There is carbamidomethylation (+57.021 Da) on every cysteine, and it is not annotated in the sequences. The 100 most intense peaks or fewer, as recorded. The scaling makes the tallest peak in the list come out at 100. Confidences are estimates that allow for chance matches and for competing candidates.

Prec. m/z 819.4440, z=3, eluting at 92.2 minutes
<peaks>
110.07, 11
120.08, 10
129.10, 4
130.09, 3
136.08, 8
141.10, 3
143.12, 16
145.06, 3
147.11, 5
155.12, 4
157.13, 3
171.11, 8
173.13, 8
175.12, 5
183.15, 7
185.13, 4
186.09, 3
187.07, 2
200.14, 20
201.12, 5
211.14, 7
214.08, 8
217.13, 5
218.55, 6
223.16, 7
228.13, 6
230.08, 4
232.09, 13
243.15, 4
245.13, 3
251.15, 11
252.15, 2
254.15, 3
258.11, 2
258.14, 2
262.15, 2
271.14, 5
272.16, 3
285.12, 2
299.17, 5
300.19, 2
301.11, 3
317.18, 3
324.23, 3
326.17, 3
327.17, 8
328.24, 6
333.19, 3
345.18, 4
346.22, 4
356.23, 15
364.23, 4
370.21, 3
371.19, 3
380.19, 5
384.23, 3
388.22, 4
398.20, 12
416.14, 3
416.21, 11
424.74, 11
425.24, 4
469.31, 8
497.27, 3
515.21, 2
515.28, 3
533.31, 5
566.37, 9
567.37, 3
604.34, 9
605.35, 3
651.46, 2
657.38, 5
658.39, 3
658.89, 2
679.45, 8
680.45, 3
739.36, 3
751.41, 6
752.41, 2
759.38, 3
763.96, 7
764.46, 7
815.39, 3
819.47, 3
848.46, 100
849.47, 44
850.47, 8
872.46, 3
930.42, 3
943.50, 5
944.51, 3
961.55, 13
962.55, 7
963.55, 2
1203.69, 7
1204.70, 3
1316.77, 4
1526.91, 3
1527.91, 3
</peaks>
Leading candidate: SGSLAVDNADPILK(+114.04)IPFASLASR
Confidence in the match: almost certain, 99%
Not ruled out: n/a
Calculated mass: 2455.3071 Da
Precursor error: +1.3 ppm
From protein: Glycogen debranching enzyme (AGL, P35573)
Residues: 876-898
Order not fixed by the main ion series: S1-G2, D7-A9, P11-I12, S19-L20
Peak labels:
- y8, 848.46
- y8 M+1, 849.47
- AV-CO internal, 143.12
- LK(+114.04) internal, 356.23
- b3, 232.09
- y9, 961.55
- b5-H2O, 398.20
- b5, 416.21
- y8++, 424.74
- Imm-F, 120.08
- PILK(+114.04) internal, 566.37
- y6, 604.34
- b3-H2O, 214.08
- y8 M+2, 850.47
- PILK(+114.04)I internal, 679.45
- ILK(+114.04) internal, 469.31
- b4-H2O, 327.17
- SL-CO internal, 173.13
- AV internal, 171.11
- y10, 1203.69
- y9 M+1, 962.55
- y13++, 763.96
- PI internal, 211.14
- PI-CO internal, 183.15
- y13++ M+1, 764.46
- LK(+114.04)-CO internal, 328.24
- y7, 751.41
- y1, 175.12
- SL internal, 201.12
- y5, 533.31
- y8++ M+1, 425.24
- DN internal, 230.08
- b4, 345.18
- a5, 388.22
- LA internal, 185.13
- y11, 1316.77
- y13, 1526.91
- y10 M+1, 1204.70
- b2, 145.06
- NA internal, 186.09
- PILK(+114.04)I internal M+1, 680.45
- a4, 317.18
- y3, 333.19
- y2-NH3, 245.13
- b6-H2O, 497.27
- b6, 515.28
- SLA internal, 272.16
- y13 M+1, 1527.91
- DNAD internal, 416.14
- LA-CO internal, 157.13
- PIL internal, 324.23
- PILK(+114.04) internal M+1, 567.37
- DNA internal, 301.11
- y6 M+1, 605.35
- SLA-H2O internal, 254.15
- b10, 930.42
- b9, 815.39
- DPI internal, 326.17
- AD internal, 187.07
- GSL internal, 258.14
- y2, 262.15
- y9 M+2, 963.55
- y7 M+1, 752.41

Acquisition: The sample comes from Homo sapiens. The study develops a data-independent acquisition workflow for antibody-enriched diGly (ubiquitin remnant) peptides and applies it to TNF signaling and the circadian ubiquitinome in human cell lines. The sample: strain: U2OS; material: cells; treatment: MG132 (proteasome inhibitor); dose: 10 µM; time: 4 h; medium: DMEM with 10% fetal bovine serum; extract: diGly (K-ε-GG) antibody enrichment; fraction: pool P1. The digesting enzyme was trypsin. Fragmentation was carried out by HCD, with Q Exactive as the instrument.